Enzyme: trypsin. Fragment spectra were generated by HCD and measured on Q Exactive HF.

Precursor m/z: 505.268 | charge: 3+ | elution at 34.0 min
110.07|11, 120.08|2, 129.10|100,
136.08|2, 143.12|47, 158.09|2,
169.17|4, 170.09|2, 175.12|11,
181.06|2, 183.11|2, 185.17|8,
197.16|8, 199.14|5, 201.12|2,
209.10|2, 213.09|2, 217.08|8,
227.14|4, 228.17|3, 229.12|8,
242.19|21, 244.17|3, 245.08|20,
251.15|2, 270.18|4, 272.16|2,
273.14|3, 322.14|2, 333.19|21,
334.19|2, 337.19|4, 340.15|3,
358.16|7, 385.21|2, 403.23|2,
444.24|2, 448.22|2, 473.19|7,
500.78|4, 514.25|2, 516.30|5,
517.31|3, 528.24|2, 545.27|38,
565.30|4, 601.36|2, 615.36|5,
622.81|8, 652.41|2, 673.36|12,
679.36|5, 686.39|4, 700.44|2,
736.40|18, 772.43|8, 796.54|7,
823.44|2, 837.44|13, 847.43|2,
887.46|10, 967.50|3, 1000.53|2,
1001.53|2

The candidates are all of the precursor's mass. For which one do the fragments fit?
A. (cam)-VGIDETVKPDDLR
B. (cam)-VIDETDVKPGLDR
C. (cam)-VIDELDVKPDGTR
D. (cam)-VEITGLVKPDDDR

C

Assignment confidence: highly likely, 85%
Peak annotations: 129.10 a1, 545.27 y5, 333.19 y3, 242.19 a2, 245.08 int. DE, 673.36 y6, 175.12 y1, 887.46 y8, 772.43 y7, 622.81 y11(2+), 229.12 int. ID, 217.08 int. DE-CO, 358.16 int. IDE, 473.19 int. DELD, 679.36 y12(2+), 565.30 y10(2+), 337.19 y6(2+), 500.78 y9(2+), 270.18 b2, 273.14 y5(2+), 340.15 int. IDE-H2O, 228.17 int. VK, 1001.53 y9 13C, 1000.53 y9, 201.12 int. ID-CO, 528.24 y5-NH3, 444.24 y8(2+), 514.25 b4, 158.09 y1-NH3, 448.22 y4, 385.21 b3, 213.09 int. PD